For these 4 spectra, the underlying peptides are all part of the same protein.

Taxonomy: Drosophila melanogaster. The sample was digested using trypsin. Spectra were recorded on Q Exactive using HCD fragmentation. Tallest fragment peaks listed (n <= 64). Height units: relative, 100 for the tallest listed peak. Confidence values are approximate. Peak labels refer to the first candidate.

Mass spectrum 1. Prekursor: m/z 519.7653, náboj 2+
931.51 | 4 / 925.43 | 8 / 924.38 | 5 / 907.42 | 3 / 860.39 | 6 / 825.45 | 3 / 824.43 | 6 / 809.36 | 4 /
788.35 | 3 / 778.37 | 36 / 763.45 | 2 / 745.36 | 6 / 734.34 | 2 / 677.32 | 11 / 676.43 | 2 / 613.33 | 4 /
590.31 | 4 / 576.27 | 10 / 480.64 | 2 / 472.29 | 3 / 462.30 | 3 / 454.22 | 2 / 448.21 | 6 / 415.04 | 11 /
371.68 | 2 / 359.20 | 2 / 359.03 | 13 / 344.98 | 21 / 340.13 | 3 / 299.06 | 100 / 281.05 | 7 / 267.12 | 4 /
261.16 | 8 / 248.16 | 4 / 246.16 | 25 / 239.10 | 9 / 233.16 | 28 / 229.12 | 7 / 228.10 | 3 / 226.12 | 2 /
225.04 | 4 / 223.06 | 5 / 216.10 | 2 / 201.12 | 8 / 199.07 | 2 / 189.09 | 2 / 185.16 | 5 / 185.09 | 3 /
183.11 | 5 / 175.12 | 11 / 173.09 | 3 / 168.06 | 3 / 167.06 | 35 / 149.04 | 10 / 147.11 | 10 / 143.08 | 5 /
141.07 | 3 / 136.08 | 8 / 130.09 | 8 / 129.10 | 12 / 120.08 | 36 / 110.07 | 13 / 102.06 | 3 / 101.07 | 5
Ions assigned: imm Q = 101.07 | imm F = 120.08 | y1 = 175.12 | y4-NH3^2+ = 216.10 | a2 = 233.16 | y2 = 246.16 | b2 = 261.16 | y4 = 448.21 | y8-H2O^2+ = 454.22 | y5 = 576.27 | y6 = 677.32 | y7 = 778.37 | y8-H2O = 907.42 | y8 = 925.43
Suggested sequence: LFTTQSDAR
How sure: confident

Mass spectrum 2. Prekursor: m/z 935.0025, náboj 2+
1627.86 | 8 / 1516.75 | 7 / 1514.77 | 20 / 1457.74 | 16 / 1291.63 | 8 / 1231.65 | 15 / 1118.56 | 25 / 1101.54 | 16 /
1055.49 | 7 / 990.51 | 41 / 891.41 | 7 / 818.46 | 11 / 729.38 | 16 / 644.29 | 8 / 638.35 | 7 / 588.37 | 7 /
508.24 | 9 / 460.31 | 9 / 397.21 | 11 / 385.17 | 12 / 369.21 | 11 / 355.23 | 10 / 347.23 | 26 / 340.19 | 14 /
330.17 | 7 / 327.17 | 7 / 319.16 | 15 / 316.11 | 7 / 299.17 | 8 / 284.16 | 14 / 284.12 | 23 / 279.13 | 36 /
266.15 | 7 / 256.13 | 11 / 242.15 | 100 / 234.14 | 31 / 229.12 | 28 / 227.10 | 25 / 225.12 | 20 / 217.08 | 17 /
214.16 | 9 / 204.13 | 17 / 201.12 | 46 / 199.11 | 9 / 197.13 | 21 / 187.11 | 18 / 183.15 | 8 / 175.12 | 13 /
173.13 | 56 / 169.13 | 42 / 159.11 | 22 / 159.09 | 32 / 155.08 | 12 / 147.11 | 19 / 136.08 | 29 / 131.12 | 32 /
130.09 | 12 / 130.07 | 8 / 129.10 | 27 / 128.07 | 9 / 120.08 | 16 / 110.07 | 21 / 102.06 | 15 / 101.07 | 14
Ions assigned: imm Q = 101.07 | imm E = 102.06 | y1-H2O = 129.10 | y1-NH3 = 130.09 | y1 = 147.11 | a2 = 214.16 | b2-NH3 = 225.12 | y2 = 234.14 | b2 = 242.15 | internal-GPE = 284.12 | internal-QLG = 299.17 | internal-PEL = 340.19 | y3 = 347.23 | b3 = 355.23 | internal-LGPE = 397.21 | y4 = 460.31 | y5 = 588.37 | b6 = 638.35 | y13^2+ = 729.38 | y7 = 818.46 | y9 = 990.51 | y10-NH3 = 1101.54 | y10 = 1118.56 | y11 = 1231.65 | y13 = 1457.74 | y14 = 1514.77 | y15 = 1627.86
Suggested sequence: LQLGPELQGDTEQILSK
How sure: confident

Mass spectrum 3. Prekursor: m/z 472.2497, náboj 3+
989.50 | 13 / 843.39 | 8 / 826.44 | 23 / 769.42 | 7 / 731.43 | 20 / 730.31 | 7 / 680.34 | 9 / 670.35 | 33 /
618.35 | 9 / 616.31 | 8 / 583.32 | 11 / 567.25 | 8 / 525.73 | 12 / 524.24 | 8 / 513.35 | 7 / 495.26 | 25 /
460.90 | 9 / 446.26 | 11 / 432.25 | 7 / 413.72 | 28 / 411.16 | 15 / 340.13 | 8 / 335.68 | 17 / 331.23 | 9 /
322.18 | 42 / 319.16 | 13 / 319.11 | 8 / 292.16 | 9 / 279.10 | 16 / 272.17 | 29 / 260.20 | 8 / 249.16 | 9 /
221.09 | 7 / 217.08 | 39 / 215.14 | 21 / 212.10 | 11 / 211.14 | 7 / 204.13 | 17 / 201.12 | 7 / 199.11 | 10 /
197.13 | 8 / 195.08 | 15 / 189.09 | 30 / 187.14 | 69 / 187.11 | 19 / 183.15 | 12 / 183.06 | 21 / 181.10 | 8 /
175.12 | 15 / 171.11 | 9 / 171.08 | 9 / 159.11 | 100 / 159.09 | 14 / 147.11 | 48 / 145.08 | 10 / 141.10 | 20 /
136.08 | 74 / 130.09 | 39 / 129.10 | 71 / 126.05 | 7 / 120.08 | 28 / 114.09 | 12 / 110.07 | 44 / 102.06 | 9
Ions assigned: imm H = 110.07 | y1-H2O = 129.10 | y1-NH3 = 130.09 | imm Y = 136.08 | y1 = 147.11 | b2-NH3 = 195.08 | b2 = 212.10 | y2 = 260.20 | y5^2+ = 292.16 | y3 = 331.23 | y6^2+ = 335.68 | internal-SHD = 340.13 | internal-SHDA = 411.16 | y8^2+ = 413.72 | y4 = 446.26 | y9^2+ = 495.26 | y5 = 583.32 | y6 = 670.35 | y7 = 769.42 | y8 = 826.44 | y9 = 989.50
Suggested sequence: NPTLYGVSHDAIK
How sure: confident

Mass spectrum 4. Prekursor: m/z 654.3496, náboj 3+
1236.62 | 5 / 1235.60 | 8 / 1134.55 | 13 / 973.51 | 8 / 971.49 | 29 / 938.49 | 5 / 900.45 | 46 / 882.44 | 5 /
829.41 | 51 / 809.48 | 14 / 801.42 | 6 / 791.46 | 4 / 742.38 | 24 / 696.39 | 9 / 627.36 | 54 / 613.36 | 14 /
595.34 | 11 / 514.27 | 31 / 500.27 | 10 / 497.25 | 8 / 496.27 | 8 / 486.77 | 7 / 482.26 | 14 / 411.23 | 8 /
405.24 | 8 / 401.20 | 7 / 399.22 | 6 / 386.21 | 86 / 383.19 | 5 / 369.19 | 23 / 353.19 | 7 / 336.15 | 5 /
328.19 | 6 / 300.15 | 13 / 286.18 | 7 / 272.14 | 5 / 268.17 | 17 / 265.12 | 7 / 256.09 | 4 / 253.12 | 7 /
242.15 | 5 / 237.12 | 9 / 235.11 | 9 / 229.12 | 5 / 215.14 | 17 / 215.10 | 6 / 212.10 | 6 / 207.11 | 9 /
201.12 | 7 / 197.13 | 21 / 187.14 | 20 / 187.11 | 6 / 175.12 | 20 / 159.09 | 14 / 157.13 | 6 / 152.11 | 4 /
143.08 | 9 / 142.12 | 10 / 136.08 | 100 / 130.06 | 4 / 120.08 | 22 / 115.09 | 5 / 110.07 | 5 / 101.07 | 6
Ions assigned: imm Q = 101.07 | internal-AA-CO = 115.09 | imm Y = 136.08 | internal-AA = 143.08 | y1 = 175.12 | internal-DV-CO = 187.11 | a2 = 187.14 | b2-H2O = 197.13 | internal-ID-CO = 201.12 | internal-YA-CO = 207.11 | internal-PN = 212.10 | internal-DV = 215.10 | b2 = 215.14 | internal-ID = 229.12 | internal-YA = 235.11 | internal-TY-CO = 237.12 | internal-LQ = 242.15 | internal-TY = 265.12 | b3-H2O = 268.17 | y2-NH3 = 272.14 | b3 = 286.18 | internal-AID = 300.15 | internal-IDV = 328.19 | internal-TYA = 336.15 | y3-NH3 = 369.19 | y3 = 386.21 | internal-TAID = 401.20 | y4-H2O = 496.27 | y4-NH3 = 497.25 | y4 = 514.27 | b6-H2O = 595.34 | b6 = 613.36 | y5 = 627.36 | y6 = 742.38 | b8-H2O = 809.48 | y7 = 829.41 | y8-H2O = 882.44 | y8 = 900.45 | y9 = 971.49 | y10 = 1134.55 | y11 = 1235.60
Suggested sequence: LTAIDVLTYAASDLQPNR
How sure: confident

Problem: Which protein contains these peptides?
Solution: U5 small nuclear ribonucleoprotein 200 kDa helicase (Brr2, Q9VUV9).